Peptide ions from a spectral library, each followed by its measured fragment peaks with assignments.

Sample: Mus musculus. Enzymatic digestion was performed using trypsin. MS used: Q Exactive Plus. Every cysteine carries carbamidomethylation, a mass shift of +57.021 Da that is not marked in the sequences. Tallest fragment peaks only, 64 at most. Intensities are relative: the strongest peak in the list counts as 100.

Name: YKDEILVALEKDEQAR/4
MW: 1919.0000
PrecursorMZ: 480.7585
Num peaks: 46
136.076 87 imm(Y)
143.118 39
147.113 43
157.134 21
169.086 14
169.134 11
171.113 20
175.119 77 y(1)+
185.129 16
185.164 10
195.076 11
197.128 42
215.139 21
225.124 13
226.119 12
227.102 15
240.133 13
245.077 16
283.143 13
294.171 13
328.168 10
358.160 14 internal DEI
401.286 19
462.284 21
503.259 16 y(4)+
520.265 16
522.305 13
530.271 14 y(9)++
543.324 15
587.388 100
588.382 16
618.284 22 y(5)+
644.368 16
649.315 35 b(5)+
651.345 37
677.378 17
683.325 21
686.457 46
690.340 17
721.316 13
746.381 49 y(6)+
754.363 50
762.401 20 b(6)+
791.439 14
873.489 15
875.421 42 y(7)+
Probability: 99%

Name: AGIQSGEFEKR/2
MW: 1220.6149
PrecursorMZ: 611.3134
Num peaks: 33
86.097 100 imm(L/I)
101.071 24 a(2)+
102.055 5 imm(E)
110.071 6
129.066 5 b(2)+
129.102 30
130.086 5
136.076 19
147.112 17
155.081 6
171.149 31
175.119 18 y(1)+
185.165 7
199.144 21
228.134 5
234.143 5
242.148 19 b(3)+
272.173 6
303.214 6 y(2)+
327.167 5
355.071 22
356.071 31
432.257 8 y(3)+
482.232 10 y(8)-NH3++
486.280 5
551.158 15
579.325 6 y(4)+
765.385 24 y(6)+
852.423 53 y(7)+
958.276 6
962.465 6 y(8)-H2O+
963.452 7 y(8)-NH3+
980.481 26 y(8)+
Probability: 99%

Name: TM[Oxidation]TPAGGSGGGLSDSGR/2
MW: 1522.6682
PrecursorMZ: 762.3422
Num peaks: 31
129.102 9
147.112 5
150.055 4
175.120 5 y(1)+
214.053 24
249.090 67 b(2)+
252.134 6
286.139 20 b(3)-CH4SO+
319.172 22 y(3)+
332.127 5 b(3)-H2O+
350.137 31 b(3)+
431.237 7
443.247 7
521.231 8 y(5)+
558.258 4
587.773 20 y(14)++
629.289 5 y(15)-H2O++
702.366 33
740.368 46
748.348 6 y(8)+
805.368 12 y(9)+
892.409 5 y(10)+
893.406 6
910.469 8
949.429 16 y(11)+
1006.456 45 y(12)+
1077.485 21 y(13)+
1174.303 6
1174.543 100 y(14)+
1275.579 22 y(15)+
1276.600 12
Probability: 99%

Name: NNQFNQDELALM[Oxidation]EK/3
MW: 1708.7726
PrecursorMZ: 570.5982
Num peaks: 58
120.080 84 imm(F)
129.065 16
129.102 100 y(1)-H2O+
130.086 21 y(1)-NH3+
133.042 16
136.075 81
141.101 12
147.113 60 y(1)+
157.133 21
159.076 11
166.086 41
169.133 17
171.149 13
173.128 41
175.119 89
185.164 34
197.129 14
199.144 17
199.180 18
212.102 12 y(3)++
213.086 10
213.159 35
215.138 15
216.097 12
221.128 41
227.102 13
227.176 12
242.185 10
243.110 11
243.134 18
244.092 15
245.127 11
258.144 18 y(2)-H2O+
268.164 12
276.155 11 y(2)+
325.187 11
357.151 15 b(3)+
402.200 11
423.189 36 y(3)+
425.990 13
436.229 12
469.280 14
472.281 11
504.218 12 b(4)+
536.275 41 y(4)+
543.310 11 y(5)-CH4SO+
545.317 12
586.318 17
588.343 12
596.258 54
607.313 67 y(5)+
628.258 15
720.391 20 y(6)+
725.298 69
836.338 20
853.361 41
893.502 13
971.535 12
Probability: 99%